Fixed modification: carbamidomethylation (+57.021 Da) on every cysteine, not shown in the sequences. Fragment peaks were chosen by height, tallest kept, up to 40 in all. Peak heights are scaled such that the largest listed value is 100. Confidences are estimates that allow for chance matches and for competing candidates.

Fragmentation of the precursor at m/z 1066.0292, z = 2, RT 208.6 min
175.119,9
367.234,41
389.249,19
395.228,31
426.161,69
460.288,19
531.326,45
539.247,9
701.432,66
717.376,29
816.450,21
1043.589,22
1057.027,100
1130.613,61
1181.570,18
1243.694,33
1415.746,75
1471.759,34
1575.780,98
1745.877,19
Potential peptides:
  QGAEGLCGDLSNLDGLAATIR (prob. 0.99)
Modifications: only the fixed ones; Calculated mass: 2130.0375 Da; Explained intensity: 81%; Cleavages seen: 12 of 20; From protein: dTDP-4-dehydrorhamnose reductase (rfbD, Q88LZ2); Species: Pseudomonas putida; Measured neutral mass: 2130.044 Da; Order not shown by the fragments: Q1-E4, G5-L6, G8-D9, N12-L13, G15-L16, T19-I20
Fragment assignments: 175.119 = y1, 389.249 = y3, 460.288 = y4, 531.326 = y5, 701.432 = y7, 816.450 = y8, 1043.589 = y10, 1130.613 = y11, 1243.694 = y12, 1415.746 = y14, 1575.780 = y15, 1745.877 = y17, 426.161 = b5-NH3, 539.247 = b6-NH3, 1057.027 = precursor-H2O 2+

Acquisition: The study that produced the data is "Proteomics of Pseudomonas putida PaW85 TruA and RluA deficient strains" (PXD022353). Source organism: Pseudomonas putida KT2440. Sample details: strain: PaW85 (KT2440 isogenic); material: whole cells; genotype: wild type; medium: M9 glucose + casamino acids; time: mid-log phase. The protease used was trypsin. Which instrument? LTQ Orbitrap XL.